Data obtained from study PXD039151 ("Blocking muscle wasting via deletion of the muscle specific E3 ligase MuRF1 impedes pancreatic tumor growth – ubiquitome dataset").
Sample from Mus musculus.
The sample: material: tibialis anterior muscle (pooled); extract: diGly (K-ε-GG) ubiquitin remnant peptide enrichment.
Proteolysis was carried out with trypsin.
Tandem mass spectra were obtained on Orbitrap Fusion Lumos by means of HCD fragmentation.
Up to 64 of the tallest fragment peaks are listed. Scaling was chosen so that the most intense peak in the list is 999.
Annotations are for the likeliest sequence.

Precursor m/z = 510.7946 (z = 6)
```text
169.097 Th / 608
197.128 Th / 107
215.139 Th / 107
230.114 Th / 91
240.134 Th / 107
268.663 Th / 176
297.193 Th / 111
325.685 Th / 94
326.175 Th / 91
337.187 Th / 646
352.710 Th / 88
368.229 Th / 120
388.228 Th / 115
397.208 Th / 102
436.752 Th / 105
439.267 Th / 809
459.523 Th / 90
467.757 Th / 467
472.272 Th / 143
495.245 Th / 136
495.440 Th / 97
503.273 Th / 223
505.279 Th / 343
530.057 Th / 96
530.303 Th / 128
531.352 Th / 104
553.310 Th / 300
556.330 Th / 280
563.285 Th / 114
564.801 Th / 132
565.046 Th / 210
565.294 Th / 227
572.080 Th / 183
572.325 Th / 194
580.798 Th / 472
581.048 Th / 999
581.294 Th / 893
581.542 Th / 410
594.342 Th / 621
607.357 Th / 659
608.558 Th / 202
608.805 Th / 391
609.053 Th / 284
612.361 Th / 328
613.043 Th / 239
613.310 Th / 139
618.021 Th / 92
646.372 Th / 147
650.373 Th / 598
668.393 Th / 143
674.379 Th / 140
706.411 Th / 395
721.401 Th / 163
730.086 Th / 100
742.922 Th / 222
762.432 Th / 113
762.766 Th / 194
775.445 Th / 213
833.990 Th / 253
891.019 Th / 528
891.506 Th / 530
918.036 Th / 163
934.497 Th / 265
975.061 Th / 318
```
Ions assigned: 531.352 y5 | 646.372 y6 +D | 742.922 y12++ | 891.019 y15++ +PAK | 594.342 y15+++ | 618.021 y16+++ +A | 975.061 y17++ +P | 650.373 y17+++ | 706.411 y19+++ +PA | 730.086 y20+++ +A | 762.432 y21+++ +P | 297.193 b3 +KPA | 368.229 b4 +A | 439.267 b5 +A | 268.663 b6++ +P | 607.357 b7 +A | 352.710 b8++ +P | 775.445 b9 +A | 388.228 b9++ | 436.752 b10++ +P | 472.272 b11++ +A | 240.134 int PAA | 337.187 int APAP | 505.279 int PAPAPA | 762.766 y21+++ M+1
Top candidate: KPAAAPAPAPAPAPAPAKPK(gg)EEKIDLSAIK
How sure: 0.65
Runners-up: KPAAAPAPAPAPAPAPAKPKEEK(gg)IDLSAIK 0.30
The fragments leave the site open.
Source protein: Myosin light chain 1/3, skeletal muscle isoform (Myl1, P05977) | Position in protein: 9-38